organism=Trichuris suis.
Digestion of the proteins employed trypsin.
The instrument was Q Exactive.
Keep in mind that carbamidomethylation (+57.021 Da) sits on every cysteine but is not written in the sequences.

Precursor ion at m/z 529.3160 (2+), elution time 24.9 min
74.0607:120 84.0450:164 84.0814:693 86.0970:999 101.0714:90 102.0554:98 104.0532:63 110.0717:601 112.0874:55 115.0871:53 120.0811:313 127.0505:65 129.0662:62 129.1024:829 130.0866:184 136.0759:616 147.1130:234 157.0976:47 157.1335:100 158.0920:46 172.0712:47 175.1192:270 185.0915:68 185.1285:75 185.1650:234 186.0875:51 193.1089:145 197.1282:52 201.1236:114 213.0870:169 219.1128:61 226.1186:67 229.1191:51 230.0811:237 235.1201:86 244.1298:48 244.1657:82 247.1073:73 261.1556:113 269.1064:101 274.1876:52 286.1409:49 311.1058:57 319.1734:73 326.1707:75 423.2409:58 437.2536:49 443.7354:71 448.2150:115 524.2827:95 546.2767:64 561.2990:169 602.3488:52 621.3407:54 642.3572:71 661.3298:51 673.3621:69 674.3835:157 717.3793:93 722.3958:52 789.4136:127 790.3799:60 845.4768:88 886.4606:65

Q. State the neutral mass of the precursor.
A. (m/z − 1.00728) × 2 = 1056.617 Da.

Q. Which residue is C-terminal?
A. K, that is, lysine.

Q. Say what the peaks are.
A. 147.1130 y1, 261.1556 y2, 602.3488 y5, 717.3793 y6, 845.4768 y7, 423.2409 y7 2+, 129.1024 y1-H2O, 130.0866 y1-NH3, 244.1298 y2-NH3, 185.1650 a2, 84.0814 K-NH3 immonium, 86.0970 L/I immonium

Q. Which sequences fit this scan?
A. VIKDILDNK
Match probability: 99%

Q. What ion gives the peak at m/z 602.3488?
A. m/z 602.3488, ion y5, the last 5 residues (ILDNK), charge 1+.